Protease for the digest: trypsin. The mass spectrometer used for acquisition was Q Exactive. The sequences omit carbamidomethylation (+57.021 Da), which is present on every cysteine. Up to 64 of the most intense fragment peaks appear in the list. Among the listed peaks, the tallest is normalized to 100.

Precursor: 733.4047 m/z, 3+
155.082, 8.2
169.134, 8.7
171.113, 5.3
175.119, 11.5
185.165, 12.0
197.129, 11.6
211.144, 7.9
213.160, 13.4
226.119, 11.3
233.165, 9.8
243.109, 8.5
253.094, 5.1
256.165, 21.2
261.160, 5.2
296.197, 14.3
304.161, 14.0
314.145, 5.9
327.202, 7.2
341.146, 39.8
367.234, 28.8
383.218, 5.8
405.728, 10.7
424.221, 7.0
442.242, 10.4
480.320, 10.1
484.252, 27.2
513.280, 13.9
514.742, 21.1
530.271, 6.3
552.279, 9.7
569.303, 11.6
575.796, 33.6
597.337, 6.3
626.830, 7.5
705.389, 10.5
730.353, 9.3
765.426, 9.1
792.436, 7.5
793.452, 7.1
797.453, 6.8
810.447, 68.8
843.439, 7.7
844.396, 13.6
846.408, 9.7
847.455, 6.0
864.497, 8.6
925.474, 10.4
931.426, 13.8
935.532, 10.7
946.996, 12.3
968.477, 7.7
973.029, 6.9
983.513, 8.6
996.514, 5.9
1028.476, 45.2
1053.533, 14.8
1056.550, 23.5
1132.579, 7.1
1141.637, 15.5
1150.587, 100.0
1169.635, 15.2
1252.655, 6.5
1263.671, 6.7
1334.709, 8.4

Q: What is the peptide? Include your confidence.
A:
1. AALANQPVVALPGADPTVAHGTK (prob. 0.99)

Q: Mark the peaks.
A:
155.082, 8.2 int. PG
169.134, 8.7 int. PV-28
171.113, 5.3 int. VA
175.119, 11.5 ?
185.165, 12.0 ?
197.129, 11.6 int. PV
211.144, 7.9 int. LP
213.160, 13.4 ?
226.119, 11.3 int. QP
233.165, 9.8 ?
243.109, 8.5 int. NQ
253.094, 5.1 ?
256.165, 21.2 b3
261.160, 5.2 ?
296.197, 14.3 int. PVV
304.161, 14.0 ?
314.145, 5.9 int. ANQ
327.202, 7.2 b4
341.146, 39.8 int. PGAD
367.234, 28.8 int. PVVA
383.218, 5.8 ?
405.728, 10.7 y8^2
424.221, 7.0 b5-17
442.242, 10.4 y4
480.320, 10.1 int. PVVAL
484.252, 27.2 ?
513.280, 13.9 y5
514.742, 21.1 ?
530.271, 6.3 ?
552.279, 9.7 b6-17
569.303, 11.6 b6
575.796, 33.6 y12^2
597.337, 6.3 ?
626.830, 7.5 ?
705.389, 10.5 ?
730.353, 9.3 ?
765.426, 9.1 b8
792.436, 7.5 y8-18
793.452, 7.1 ?
797.453, 6.8 ?
810.447, 68.8 y8
843.439, 7.7 ?
844.396, 13.6 ?
846.408, 9.7 ?
847.455, 6.0 ?
864.497, 8.6 b9
925.474, 10.4 y9
931.426, 13.8 ?
935.532, 10.7 b10
946.996, 12.3 ?
968.477, 7.7 ?
973.029, 6.9 ?
983.513, 8.6 ?
996.514, 5.9 y10
1028.476, 45.2 ?
1053.533, 14.8 y11
1056.550, 23.5 ?
1132.579, 7.1 y12-18
1141.637, 15.5 ?
1150.587, 100.0 y12
1169.635, 15.2 ?
1252.655, 6.5 ?
1263.671, 6.7 y13
1334.709, 8.4 y14
Further peaks fit a co-eluting peptide: FRPAEELVGGLPSGGAEGGSGPR (3+, m/z 733.04): y1 175.119, y6 530.271, b6 730.353, b7 843.439, y10 844.396, y11 931.426, y12 1028.476, b10 1056.550, b11 1169.635